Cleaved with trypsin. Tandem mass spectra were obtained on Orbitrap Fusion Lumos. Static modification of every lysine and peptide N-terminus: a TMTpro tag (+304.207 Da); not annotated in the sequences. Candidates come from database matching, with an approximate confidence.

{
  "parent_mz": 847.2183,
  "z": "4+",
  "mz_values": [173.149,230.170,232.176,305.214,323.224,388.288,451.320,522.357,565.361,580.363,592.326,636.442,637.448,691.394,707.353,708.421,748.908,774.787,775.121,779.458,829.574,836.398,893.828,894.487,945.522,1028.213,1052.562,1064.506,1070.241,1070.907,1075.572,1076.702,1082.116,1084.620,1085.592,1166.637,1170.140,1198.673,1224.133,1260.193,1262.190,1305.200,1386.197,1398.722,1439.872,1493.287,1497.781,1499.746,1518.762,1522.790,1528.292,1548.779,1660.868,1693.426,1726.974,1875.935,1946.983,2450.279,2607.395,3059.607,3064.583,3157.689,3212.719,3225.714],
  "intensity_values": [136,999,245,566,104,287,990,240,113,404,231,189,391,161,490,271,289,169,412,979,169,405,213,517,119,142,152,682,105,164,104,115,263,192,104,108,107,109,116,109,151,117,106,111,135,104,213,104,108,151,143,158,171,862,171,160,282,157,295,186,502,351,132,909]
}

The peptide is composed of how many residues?
Residue count: 19.

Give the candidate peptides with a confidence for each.
GTEDELDKYSEALKDAQEK - confident

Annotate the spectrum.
{"cleaved tag": 305.214, "y1": 451.320, "y2": 580.363, "b3": 592.326, "y3-NH3": 691.394, "b4": 707.353, "y3": 708.421, "b8(2+)": 748.908, "y12(3+)": 774.787, "y12(3+)+i": 775.121, "y4": 779.458, "b5": 836.398, "y5": 894.487, "y11(2+)": 945.522, "b7": 1064.506, "y7": 1439.872, "parent(2+)": 1693.426, "y10": 1726.974, "b11": 1875.935, "b12": 1946.983, "b15": 2607.395}

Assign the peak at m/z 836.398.
Assignment for m/z 836.398: b5, i.e. the first 5 residues (GTEDE), charge 1+.

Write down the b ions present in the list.
b3, b4, b5, b7, b8, b11, b12 and b15.

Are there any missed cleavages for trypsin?
2 left uncut: after K8 and K14.

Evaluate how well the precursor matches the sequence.
Taking 847.2174 as the calculated m/z, the error equals +1.0 ppm.